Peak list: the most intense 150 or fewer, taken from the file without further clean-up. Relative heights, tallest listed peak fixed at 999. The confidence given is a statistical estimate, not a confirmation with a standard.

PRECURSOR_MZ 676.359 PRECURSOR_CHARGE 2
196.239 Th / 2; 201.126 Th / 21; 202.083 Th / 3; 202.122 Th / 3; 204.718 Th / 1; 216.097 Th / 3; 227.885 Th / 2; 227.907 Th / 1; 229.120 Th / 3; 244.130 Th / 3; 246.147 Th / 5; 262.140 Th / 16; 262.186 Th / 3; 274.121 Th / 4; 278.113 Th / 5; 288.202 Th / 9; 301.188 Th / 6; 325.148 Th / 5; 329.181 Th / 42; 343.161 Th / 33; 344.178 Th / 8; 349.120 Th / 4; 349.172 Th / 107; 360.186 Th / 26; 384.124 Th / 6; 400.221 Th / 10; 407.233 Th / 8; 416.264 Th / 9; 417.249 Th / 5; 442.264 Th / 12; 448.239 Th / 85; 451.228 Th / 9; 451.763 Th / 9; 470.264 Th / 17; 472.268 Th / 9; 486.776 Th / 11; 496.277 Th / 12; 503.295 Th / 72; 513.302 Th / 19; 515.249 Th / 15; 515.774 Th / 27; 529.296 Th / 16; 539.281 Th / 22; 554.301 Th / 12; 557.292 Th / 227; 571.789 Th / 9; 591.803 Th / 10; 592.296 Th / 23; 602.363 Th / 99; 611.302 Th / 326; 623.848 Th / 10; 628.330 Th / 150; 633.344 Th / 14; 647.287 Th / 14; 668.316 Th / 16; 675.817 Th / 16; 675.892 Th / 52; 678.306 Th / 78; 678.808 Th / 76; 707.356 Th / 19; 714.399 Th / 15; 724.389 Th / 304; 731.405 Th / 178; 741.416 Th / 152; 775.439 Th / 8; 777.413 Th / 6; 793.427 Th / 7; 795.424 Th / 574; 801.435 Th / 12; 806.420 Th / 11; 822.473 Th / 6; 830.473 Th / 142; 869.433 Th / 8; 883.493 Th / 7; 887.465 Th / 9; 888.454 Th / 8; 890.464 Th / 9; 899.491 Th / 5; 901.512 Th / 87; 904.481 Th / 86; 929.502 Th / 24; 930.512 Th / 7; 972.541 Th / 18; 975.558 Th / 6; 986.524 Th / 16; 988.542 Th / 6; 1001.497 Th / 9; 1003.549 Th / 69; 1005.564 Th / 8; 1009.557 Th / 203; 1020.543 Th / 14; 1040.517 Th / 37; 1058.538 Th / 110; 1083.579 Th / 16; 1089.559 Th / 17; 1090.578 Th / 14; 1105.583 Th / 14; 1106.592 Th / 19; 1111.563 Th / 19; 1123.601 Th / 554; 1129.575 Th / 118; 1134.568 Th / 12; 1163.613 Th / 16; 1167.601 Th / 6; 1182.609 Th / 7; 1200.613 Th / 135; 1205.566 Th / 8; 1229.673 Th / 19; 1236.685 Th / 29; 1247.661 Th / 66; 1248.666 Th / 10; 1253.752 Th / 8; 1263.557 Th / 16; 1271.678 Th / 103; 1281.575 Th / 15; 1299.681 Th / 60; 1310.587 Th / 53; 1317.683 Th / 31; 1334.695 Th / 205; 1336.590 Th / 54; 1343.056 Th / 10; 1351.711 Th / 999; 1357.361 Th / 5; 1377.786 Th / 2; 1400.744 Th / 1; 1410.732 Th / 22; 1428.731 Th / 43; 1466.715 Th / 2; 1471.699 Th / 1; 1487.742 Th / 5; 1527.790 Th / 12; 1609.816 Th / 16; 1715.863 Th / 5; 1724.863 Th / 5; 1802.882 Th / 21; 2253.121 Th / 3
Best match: DINK(hib)ALYVSDK (90%)
Molecular formula: C60H98N14O21; Monoisotopic mass: 1350.7031 Da; Bond coverage: 9 of 10; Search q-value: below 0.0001; From protein: Cytosolic 10-formyltetrahydrofolate dehydrogenase (Aldh1l1, Q8R0Y6); Species: Mus musculus; Observed mass: 1350.703 Da; Stretches of unproven order: D10-K11
Annotation:
201.126: a2+
229.120: b2+
244.130: y2-H2O+
262.140: y2+
301.188: int(NK(hib)-CO)
325.148: b3-H2O+
329.181: int(NK(hib))
343.161: b3+
349.172: y3+
400.221: int(NK(hib)A)
442.264: int(INK(hib))
448.239: y4+
496.277: y8-H2O++
513.302: int(INK(hib)A)
529.296: a4+
539.281: b4-H2O+
557.292: b4+
611.302: y5+
628.330: b5+
707.356: y6-NH3+
724.389: y6+
741.416: b6+
777.413: y7-H2O+
795.424: y7+
904.481: b7+
986.524: b8-NH3+
1003.549: b8+
1009.557: y8+
1090.578: b9+
1105.583: y9-H2O+
1123.601: y9+
1236.685: y10+
1351.711: parent+

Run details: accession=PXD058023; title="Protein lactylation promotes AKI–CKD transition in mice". The sample material stems from Mus musculus. The sample: material: kidney. Proteins were subjected to digestion with trypsin. Note that the instrument was timsTOF Pro. Fragment peaks have been charge-reduced to 1+ wherever their charge could be determined.